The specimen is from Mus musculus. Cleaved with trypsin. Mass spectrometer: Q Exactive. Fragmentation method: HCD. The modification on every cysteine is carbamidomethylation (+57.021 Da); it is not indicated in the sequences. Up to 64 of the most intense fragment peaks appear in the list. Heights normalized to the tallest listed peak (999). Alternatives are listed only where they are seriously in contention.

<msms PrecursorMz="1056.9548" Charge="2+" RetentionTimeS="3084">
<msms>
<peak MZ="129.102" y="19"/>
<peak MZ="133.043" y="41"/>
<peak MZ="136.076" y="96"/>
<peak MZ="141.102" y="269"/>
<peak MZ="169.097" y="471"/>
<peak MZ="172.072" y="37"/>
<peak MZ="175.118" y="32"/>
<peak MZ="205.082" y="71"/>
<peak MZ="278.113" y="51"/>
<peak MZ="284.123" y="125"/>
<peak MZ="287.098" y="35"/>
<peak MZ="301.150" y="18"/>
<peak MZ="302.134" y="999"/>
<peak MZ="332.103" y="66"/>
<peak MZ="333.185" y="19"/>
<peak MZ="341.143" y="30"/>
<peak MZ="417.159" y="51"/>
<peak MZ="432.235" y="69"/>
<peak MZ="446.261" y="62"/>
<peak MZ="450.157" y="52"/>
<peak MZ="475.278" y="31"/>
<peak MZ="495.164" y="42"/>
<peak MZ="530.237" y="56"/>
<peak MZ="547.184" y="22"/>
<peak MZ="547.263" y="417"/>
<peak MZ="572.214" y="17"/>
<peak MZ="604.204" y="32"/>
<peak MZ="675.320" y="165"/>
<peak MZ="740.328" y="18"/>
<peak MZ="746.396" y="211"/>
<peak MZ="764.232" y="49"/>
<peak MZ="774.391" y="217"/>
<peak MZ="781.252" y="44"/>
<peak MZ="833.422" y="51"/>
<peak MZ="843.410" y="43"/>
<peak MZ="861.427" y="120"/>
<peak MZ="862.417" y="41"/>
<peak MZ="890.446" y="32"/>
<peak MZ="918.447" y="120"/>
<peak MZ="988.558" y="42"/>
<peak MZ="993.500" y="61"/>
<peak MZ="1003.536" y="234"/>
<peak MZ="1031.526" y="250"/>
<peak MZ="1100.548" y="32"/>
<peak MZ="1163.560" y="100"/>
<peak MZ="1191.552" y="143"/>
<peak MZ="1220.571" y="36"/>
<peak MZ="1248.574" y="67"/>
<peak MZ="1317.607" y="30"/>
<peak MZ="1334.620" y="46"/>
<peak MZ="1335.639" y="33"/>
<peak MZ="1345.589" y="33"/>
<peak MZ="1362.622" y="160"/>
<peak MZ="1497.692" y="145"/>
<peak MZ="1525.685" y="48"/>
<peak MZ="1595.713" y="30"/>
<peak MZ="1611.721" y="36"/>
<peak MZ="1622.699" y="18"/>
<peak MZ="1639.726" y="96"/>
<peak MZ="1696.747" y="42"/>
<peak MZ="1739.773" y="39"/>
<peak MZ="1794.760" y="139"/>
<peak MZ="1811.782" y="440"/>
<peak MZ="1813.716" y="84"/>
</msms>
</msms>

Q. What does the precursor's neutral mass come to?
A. M = (m/z − 1.00728) × 2 = 2111.895 Da.

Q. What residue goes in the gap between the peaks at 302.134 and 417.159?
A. Gap: 115.025 | Match: aspartate (D) | Residue mass: 115.027

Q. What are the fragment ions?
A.
mz,ion
205.08,y2 +AD
302.13,y3 +P
417.16,y4 +D
432.24,b3 +RFQ
547.26,b4 +D
675.32,b5 +Q
774.39,b6 +V
861.43,b7 +S
918.45,b8 +G
1031.53,b9 +L
1191.55,b10 +C
1248.57,b11 +G
1362.62,b12 +N
1525.69,b13 +Y
1639.73,b14 +N
1696.75,b15 +G
1811.78,b16 +D
284.12,y3-H2O
530.24,b4-NH3
843.41,b7-H2O
1345.59,b12-NH3
1622.70,b14-NH3
1794.76,b16-NH3
746.40,a6
833.42,a7
890.45,a8
1003.54,a9
1163.56,a10
1334.62,a12
1497.69,a13
141.10,int(PA-CO)
169.10,int(PA)
172.07,int(GN)
278.11,int(NY)
287.10,int(NGD)
332.10,int(CGN)
341.14,int(GDPA)
495.16,int(CGNY)
133.04,imm C(cam)
136.08,imm Y

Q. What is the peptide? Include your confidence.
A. RFQDQVSGLCGNYNGDPAD
Confidence: 0.99
Also possible: none

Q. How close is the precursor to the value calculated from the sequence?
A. Theoretical m/z = 1056.9556, thus error = -0.8 ppm.

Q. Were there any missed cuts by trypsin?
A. The sequence shows 1: after R1.

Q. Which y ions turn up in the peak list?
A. y2, y3 and y4.